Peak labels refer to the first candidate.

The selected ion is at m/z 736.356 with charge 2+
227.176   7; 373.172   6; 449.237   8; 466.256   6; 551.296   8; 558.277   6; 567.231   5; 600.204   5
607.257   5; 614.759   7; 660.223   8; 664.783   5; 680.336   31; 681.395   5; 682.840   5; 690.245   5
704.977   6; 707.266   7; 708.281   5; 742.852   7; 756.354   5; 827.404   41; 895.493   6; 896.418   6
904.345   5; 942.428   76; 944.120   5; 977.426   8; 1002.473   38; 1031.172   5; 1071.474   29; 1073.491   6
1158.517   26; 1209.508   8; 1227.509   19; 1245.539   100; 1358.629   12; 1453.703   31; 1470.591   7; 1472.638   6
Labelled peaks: 551.30 (y4); 680.34 (y5 +E); 827.40 (y6 +F); 942.43 (y7 +N[Deamidated]); 1071.47 (y8 +E); 1158.52 (y9 +S); 1245.54 (y10 +S); 1358.63 (y11 +I); 227.18 (b2 +LI); 1227.51 (y10-H2O); 614.76 (y10-NH3++)
Suggested sequence: LISSEN[Deamidated]FENYVR, probability 99%
Bond coverage: 8 of 11
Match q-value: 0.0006
Measured neutral mass: 1470.697 Da

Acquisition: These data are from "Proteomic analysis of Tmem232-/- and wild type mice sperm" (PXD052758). The sample was taken from Mus musculus. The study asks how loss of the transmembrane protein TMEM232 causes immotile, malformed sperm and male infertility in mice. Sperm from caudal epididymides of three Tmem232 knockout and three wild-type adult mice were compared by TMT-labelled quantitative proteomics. The sample: material: sperm from caudal epididymis; time: 8 weeks old; multiplexed genotypes: Tmem232 knockout and wild type. Peptides were produced with trypsin as the protease. For these measurements the instrument was timsTOF Pro. Fragment m/z values are singly charged equivalents where a charge could be assigned, and as recorded otherwise.